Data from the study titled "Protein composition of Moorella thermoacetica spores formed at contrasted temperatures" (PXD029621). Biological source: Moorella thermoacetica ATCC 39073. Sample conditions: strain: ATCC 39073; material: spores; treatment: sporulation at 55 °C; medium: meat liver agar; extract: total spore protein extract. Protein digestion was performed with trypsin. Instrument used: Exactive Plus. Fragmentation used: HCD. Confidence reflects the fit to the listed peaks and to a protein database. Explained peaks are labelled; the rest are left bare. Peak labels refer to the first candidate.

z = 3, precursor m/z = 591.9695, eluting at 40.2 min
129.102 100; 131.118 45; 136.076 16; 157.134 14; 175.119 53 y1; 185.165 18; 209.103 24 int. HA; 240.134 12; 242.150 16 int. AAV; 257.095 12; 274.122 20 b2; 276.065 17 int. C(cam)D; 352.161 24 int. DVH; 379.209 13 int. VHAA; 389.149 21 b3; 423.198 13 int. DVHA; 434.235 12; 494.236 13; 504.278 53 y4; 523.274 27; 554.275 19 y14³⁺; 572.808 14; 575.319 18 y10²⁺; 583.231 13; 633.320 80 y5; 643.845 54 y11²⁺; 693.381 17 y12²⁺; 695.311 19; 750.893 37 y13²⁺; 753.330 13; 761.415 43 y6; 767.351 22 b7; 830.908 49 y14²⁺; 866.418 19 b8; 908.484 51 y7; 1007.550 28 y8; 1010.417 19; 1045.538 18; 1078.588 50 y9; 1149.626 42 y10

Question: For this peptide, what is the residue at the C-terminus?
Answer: Arginine, symbol R.

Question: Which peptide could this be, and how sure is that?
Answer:
1) LC(cam)DVHAAVFKESLER	confident